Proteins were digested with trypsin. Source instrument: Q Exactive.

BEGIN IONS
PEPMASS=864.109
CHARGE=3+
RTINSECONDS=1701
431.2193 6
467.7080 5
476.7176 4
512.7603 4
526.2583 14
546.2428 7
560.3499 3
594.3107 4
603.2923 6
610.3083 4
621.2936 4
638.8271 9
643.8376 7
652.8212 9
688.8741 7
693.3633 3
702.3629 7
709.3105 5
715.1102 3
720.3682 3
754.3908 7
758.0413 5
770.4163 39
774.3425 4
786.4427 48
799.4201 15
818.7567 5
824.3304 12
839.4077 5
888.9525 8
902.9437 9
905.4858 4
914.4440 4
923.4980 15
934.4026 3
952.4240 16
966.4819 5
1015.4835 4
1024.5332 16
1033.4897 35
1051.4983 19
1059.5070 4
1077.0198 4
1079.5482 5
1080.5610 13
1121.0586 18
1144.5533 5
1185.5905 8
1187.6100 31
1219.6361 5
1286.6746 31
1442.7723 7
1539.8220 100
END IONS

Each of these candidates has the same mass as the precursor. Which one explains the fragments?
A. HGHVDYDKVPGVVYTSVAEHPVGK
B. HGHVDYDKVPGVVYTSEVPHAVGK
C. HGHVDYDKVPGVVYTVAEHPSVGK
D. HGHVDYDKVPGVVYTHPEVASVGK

The answer is D. Matching b and y ions: 23 for A, 23 for B, 23 for C and 26 for D.

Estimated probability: 99%
Matched peaks: b4 at 431.2193, b8-H2O(2+) at 467.7080, b8(2+) at 476.7176, b9(2+) at 526.2583, b5 at 546.2428, y6 at 560.3499, y11(2+) at 594.3107, b11(2+) at 603.2923, y12(2+) at 643.8376, b12(2+) at 652.8212, y13(2+) at 693.3633, b13(2+) at 702.3629, b6 at 709.3105, y15(2+) at 770.4163, y8 at 786.4427, y22(3+) at 799.4201, b7 at 824.3304, b16(2+) at 902.9437, y9-H2O at 905.4858, y9 at 923.4980, b8-H2O at 934.4026, b8 at 952.4240, y10 at 1024.5332, b9-H2O at 1033.4897, b9 at 1051.4983, y20(2+) at 1080.5610, b21(2+) at 1144.5533, b22-NH3(2+) at 1185.5905, y11 at 1187.6100, y12 at 1286.6746, y14 at 1442.7723, y15 at 1539.8220